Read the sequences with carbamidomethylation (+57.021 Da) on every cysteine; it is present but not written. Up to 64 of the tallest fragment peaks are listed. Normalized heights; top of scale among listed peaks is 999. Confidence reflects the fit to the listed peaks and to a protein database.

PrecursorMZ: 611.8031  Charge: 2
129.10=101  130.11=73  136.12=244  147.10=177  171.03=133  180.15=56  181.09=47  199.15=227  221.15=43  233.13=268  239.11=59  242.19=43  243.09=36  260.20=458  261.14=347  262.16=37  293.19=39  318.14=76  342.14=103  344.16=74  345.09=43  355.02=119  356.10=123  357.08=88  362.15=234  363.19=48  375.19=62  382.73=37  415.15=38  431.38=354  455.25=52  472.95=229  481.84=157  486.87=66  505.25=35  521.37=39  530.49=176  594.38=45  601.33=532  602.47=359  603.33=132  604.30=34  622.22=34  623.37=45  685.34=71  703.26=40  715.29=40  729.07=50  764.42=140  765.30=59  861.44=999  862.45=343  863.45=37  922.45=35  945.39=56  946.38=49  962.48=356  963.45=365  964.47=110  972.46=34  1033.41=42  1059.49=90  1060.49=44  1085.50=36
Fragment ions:
m/z 147.10: y1
m/z 260.20: y2
m/z 375.19: y3
m/z 601.33: y5
m/z 764.42: y6
m/z 382.73: y6++
m/z 861.44: y7
m/z 431.38: y7++
m/z 962.48: y8
m/z 481.84: y8++
m/z 1059.49: y9
m/z 530.49: y9++
m/z 362.15: b3
m/z 622.22: b5
m/z 963.45: b8
m/z 129.10: y1-H2O
m/z 242.19: y2-H2O
m/z 472.95: y8-H2O++
m/z 344.16: b3-H2O
m/z 233.13: a2
m/z 594.38: a5
m/z 363.19: b3 iso1
m/z 765.30: y6 iso1
m/z 862.45: y7 iso1
m/z 964.47: b8 iso1
m/z 1060.49: y9 iso1
Call: YPTPYPEDLK (0.99)
Modified residues: none
Monoisotopic mass: 1221.5918 Da
Share of listed intensity explained: 63%
Cleavages seen: 8 of 9
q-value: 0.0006
From protein: Leucine-rich repeat-containing protein 7 (LRRC7, Q96NW7)
Residues: 568-577
Protein's organism: Homo sapiens
Neutral mass: 1221.592 Da
Residues whose order the peaks leave open: P6-E7

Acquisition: The sample was sourced from Homo sapiens. Conditions of this sample: strain: HEK293T; material: cells; treatment: biotin; extract: streptavidin pull-down of biotinylated proteins. Cleavage enzyme: trypsin. MS2 spectra: HCD, acquired on Orbitrap Fusion. Fragment tolerance: 0.5 m/z.